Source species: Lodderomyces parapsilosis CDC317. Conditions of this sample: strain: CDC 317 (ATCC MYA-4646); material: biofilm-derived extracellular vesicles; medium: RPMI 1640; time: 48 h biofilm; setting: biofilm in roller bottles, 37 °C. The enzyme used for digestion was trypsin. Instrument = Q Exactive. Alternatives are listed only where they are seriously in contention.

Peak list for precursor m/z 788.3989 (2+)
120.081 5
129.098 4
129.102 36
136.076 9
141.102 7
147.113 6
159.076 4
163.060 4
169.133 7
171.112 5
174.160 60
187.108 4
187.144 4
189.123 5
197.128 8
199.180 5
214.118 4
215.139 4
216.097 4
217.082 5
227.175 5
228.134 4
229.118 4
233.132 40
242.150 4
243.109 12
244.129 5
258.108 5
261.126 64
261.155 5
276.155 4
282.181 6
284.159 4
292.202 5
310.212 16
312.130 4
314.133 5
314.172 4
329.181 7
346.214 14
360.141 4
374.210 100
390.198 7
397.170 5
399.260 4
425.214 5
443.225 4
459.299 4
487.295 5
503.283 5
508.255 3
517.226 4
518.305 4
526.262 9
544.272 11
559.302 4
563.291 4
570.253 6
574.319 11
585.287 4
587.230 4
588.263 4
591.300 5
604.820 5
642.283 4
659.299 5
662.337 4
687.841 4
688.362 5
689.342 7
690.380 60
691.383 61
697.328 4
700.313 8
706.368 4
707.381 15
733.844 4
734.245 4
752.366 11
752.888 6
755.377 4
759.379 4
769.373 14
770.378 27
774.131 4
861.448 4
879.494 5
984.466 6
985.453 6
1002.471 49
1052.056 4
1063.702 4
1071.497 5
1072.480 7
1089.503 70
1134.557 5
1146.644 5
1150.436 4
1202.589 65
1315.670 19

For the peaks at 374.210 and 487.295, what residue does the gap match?
gap=113.085; residue=leucine or isoleucine (L/I); residue mass=113.084

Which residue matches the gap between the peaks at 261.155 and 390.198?
The step is 129.043; glutamate (E) has residue mass 129.043 and matches it.

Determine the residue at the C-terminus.
The residue is lysine (K).

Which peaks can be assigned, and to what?
147.113 → y1 +K
261.155 → y2 +N
390.198 → y3 +E
503.283 → y4 +I
689.342 → y6 +DA
1089.503 → y10
1202.589 → y11 +I
261.126 → b2 +M[Oxidation]L
374.210 → b3 +I
487.295 → b4 +I
1002.471 → b9
129.102 → y1-H2O
244.129 → y2-NH3
985.453 → y9-NH3
1071.497 → y10-H2O
1072.480 → y10-NH3
706.368 → y13-NH3^2
197.128 → b2-CH4SO
310.212 → b3-CH4SO
984.466 → b9-H2O
233.132 → a2
346.214 → a3
459.299 → a4
199.180 → int LI-CO
217.082 → int TD
227.175 → int LI
314.133 → int PTD
314.172 → int AIE

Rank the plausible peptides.
#1 M[Oxidation]LIISPTDDAIENK	0.99

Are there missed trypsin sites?
It has none.

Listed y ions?
y1, y2, y3, y4, y6, y10 and y11.